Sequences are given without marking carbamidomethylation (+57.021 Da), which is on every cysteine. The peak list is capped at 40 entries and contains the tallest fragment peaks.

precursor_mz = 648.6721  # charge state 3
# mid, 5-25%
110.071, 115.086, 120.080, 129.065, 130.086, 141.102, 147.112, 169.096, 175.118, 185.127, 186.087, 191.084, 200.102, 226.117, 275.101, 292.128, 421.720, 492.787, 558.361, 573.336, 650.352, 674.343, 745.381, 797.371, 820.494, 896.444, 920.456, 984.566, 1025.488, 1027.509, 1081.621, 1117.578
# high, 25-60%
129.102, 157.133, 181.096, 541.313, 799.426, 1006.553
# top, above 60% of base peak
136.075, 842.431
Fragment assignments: {"y1 +R": 175.118, "y5": 573.336, "y7 +PE": 799.426, "y14 2+": 842.431, "b7": 920.456, "imm F": 120.080, "imm Y": 136.075}
Candidate: LFNRYPEPQPEAVVER
Chance of being right: 0.90
Calculated monoisotopic mass: 1942.9901 Da
Error: +2.2 ppm
Share of listed intensity explained: 36%
Backbone bonds with an ion: 5 of 15
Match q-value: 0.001
Order taken from the database: L1-F2, N3-E7, P8-Q9, P10-E11, A12-E15

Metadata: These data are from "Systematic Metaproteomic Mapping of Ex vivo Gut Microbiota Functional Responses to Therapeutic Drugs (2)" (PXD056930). The sample: organism: human gut metagenome; material: feces (ex vivo cultured gut microbiota). Proteolytic enzyme: trypsin. Fragmentation was carried out by HCD, with Orbitrap Exploris 480 as the instrument.